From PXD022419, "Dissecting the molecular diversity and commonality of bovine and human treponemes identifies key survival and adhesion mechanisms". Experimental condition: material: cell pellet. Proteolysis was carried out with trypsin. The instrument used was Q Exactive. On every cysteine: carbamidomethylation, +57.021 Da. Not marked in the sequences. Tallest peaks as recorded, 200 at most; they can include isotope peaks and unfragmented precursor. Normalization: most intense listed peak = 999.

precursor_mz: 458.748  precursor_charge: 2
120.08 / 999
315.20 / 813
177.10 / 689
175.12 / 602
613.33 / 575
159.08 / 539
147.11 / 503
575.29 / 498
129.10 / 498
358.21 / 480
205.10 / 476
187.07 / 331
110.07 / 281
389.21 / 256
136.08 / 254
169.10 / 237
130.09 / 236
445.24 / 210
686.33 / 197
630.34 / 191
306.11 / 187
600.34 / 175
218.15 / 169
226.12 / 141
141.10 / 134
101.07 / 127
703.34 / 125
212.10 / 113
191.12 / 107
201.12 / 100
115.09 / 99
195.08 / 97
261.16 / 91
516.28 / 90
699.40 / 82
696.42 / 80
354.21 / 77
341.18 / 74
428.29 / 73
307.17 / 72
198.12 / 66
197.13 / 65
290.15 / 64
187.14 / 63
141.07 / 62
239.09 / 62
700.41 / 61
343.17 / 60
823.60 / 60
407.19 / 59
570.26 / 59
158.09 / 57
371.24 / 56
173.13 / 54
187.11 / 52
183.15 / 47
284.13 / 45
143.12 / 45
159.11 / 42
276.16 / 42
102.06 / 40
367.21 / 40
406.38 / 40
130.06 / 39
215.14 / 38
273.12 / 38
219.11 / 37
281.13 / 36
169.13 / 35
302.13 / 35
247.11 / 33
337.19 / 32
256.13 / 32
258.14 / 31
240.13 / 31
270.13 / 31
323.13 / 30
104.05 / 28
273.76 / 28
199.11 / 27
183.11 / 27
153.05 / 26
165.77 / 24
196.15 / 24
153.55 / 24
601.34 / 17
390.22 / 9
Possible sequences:
1. GFVPASPNK | 99%
Mods: none | Molecular formula: C42H65N11O12 | Matched intensity: 39% | Bond coverage: 7 of 8 | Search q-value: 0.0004 | Source protein: Phosphatidate cytidylyltransferase (HMPREF9195_01894, A0AA87NQV6) | Location: 176-184 | Measured neutral mass: 915.481 Da
Ions assigned: 147.11 y1 | 261.16 y2 | 358.21 y3 | 445.24 y4 | 516.28 y5 | 613.33 y6 | 307.17 y6(2+) | 205.10 b2 | 129.10 y1-H2O | 130.09 y1-NH3 | 341.18 y3-NH3 | 177.10 a2 | 256.13 int. PAS | 120.08 Imm-F